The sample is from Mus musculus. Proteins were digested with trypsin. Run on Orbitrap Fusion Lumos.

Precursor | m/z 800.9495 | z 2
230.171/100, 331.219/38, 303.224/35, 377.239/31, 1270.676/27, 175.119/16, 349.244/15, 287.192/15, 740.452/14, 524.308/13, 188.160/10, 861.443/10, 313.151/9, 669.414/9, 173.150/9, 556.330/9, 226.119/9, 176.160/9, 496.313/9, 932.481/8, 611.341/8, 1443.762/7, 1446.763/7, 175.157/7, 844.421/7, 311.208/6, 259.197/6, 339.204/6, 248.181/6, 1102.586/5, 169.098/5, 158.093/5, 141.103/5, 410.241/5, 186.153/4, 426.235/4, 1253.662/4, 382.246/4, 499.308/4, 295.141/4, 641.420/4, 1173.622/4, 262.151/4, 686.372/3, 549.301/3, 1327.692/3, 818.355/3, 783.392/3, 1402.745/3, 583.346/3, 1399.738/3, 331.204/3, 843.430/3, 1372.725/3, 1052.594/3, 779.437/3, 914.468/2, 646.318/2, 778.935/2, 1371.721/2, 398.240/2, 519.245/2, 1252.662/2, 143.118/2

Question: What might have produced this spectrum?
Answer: [+229.1629]-TPAGLAPTNLSSSR (prob. 0.99)

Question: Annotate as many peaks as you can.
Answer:
175.119	y1
262.151	y2
549.301	y5
861.443	y8
932.481	y9
1102.586	y11
1173.622	y12
1270.676	y13
331.219	b1
499.308	b3
556.330	b4
669.414	b5
740.452	b6
1052.594	b9
158.093	y1-NH3
646.318	y6-NH3
843.430	y8-H2O
844.421	y8-NH3
914.468	y9-H2O
1252.662	y13-H2O
303.224	a1
641.420	a5
226.119	internal PAG
295.141	internal PTN-H2O
313.151	internal PTN
339.204	internal PAGL
410.241	internal PAGLA
426.235	internal PTNL
230.171	cleaved tag